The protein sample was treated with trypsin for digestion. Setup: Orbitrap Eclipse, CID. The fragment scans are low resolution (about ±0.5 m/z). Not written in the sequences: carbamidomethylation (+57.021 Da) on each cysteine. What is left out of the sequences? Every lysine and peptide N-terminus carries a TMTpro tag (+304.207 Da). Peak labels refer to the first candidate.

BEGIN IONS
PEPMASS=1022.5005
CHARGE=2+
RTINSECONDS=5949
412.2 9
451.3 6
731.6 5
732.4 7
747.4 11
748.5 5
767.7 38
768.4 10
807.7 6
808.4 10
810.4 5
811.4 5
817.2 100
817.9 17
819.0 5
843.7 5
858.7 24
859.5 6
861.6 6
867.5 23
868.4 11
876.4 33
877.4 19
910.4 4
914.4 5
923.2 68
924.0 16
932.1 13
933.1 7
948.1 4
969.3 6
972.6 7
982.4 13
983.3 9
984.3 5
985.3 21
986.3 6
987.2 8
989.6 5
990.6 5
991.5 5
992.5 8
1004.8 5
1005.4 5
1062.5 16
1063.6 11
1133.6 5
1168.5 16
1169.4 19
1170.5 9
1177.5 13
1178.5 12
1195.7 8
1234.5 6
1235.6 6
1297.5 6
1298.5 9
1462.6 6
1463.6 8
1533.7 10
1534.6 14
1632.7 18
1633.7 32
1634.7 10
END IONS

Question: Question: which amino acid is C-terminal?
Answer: Tyrosine [Y].

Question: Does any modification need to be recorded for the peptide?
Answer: Modifications to report: none.

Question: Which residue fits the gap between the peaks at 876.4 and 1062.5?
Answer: gap=186.1; residue=tryptophan (W); residue mass=186.1

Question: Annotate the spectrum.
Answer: 412.2 (y3 +TEY), 810.4 (y7), 982.4 (y9 +DG), 1168.5 (y10 +W), 1297.5 (y11 +E), 747.4 (b4), 876.4 (b5 +E), 1062.5 (b6 +W), 1177.5 (b7 +D), 1234.5 (b8 +G), 1462.6 (b10 +PM), 1533.7 (b11 +A), 1632.7 (b12 +V), 748.5 (b4 isotope), 877.4 (b5 isotope), 983.3 (y9 isotope), 1063.6 (b6 isotope), 1178.5 (b7 isotope)

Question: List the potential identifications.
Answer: SIELEWDGPMAVTEY [99%]

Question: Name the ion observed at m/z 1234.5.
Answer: The identity of the m/z 1234.5 peak is b8: the first 8 residues (SIELEWDG), charge 1+.

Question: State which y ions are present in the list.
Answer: y3, y7, y9, y10 and y11.